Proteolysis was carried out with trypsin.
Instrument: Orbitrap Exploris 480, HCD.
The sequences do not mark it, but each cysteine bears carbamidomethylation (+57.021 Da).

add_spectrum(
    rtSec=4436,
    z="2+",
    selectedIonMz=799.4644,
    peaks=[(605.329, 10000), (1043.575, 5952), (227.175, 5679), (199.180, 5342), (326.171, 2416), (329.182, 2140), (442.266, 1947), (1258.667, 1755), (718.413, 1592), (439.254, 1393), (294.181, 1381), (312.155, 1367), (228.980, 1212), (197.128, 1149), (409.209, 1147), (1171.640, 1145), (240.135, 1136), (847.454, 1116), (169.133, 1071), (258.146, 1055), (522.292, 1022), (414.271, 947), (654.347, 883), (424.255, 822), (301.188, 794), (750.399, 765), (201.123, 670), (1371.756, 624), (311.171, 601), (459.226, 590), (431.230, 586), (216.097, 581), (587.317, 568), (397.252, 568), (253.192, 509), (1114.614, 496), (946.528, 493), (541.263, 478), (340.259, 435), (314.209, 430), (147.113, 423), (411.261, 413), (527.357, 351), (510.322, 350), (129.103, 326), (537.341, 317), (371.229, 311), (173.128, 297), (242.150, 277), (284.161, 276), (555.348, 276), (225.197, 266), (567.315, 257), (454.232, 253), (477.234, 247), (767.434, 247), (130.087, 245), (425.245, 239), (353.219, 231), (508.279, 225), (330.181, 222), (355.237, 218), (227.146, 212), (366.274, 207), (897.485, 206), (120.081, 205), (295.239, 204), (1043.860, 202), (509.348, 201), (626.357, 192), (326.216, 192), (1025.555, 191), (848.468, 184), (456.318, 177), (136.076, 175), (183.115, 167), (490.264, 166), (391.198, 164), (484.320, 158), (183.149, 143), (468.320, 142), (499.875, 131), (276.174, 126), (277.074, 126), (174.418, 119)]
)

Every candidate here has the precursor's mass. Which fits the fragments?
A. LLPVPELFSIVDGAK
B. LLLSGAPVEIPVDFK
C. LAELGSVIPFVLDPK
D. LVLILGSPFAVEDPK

Choice B, LLLSGAPVEIPVDFK. b and y ions matched: 3 for A, 17 for B, 2 for C and 1 for D.

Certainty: very strong
Peak assignments:
y5: 605.329
y9: 1043.575
b2: 227.175
a2: 199.180
int PVE: 326.171
int LSGA: 329.182
y12: 1258.667
y6: 718.413
int PVEI: 439.254
y2: 294.181
int PVD: 312.155
int PV: 197.128
y3: 409.209
y11: 1171.640
int LSG-H2O: 240.135
y7: 847.454
int PV-CO: 169.133
int LSG: 258.146
y9++: 522.292
int LS: 201.123
y13: 1371.756
int PVDF: 459.226
int SGA: 216.097
y5-H2O: 587.317
y10: 1114.614
y8: 946.528
b3: 340.259
int LLS: 314.209
y1: 147.113
a6: 527.357
y1-H2O: 129.103
b6-H2O: 537.341
int LLSG: 371.229
int LS-CO: 173.128
b6: 555.348
y1-NH3: 130.087
y4: 508.279
Imm-F: 120.081
y9-H2O: 1025.555
y4-H2O: 490.264
y3-H2O: 391.198